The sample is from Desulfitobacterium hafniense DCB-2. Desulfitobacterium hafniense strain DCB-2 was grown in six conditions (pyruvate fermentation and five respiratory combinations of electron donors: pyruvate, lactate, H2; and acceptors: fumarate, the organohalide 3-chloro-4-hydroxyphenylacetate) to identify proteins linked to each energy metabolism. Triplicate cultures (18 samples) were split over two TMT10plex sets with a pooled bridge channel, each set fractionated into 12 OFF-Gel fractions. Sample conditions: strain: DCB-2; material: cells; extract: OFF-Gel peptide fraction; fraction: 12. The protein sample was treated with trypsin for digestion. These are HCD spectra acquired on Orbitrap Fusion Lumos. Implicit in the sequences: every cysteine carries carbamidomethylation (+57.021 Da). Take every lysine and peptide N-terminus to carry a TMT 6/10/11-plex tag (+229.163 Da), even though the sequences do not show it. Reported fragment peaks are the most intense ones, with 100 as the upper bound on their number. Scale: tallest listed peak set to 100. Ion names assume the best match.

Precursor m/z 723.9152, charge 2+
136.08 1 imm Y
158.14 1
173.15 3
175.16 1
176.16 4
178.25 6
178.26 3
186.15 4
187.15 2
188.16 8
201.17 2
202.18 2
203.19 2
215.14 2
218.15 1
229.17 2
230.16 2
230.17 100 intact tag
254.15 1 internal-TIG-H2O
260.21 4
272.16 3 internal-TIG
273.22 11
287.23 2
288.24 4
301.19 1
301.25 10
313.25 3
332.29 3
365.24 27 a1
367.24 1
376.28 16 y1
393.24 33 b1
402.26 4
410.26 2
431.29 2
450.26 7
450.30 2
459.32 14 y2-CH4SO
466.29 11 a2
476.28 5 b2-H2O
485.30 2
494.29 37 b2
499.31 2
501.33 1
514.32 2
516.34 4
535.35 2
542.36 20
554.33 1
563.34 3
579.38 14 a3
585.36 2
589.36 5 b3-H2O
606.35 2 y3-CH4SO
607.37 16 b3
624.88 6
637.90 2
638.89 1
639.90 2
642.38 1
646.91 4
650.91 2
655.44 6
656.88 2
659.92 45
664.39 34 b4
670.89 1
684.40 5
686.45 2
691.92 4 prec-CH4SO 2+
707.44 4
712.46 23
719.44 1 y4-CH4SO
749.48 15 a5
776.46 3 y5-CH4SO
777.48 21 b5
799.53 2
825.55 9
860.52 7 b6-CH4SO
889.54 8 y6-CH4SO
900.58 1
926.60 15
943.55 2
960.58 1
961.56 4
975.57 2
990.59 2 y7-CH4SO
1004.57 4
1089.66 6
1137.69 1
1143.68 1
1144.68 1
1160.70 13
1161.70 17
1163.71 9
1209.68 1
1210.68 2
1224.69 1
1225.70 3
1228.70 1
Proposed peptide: YTIGLM[+15.9949]M[+15.9949]K [0.99]
Modified residues: oxidation on M6 and oxidation on M7; Formula: C59[13C]8H113N11[15N]2O17S2; Precursor error: +9.0 ppm; Bond coverage: 6 of 7; Protein match: Uncharacterized protein (Dhaf_0997, B8FYH0)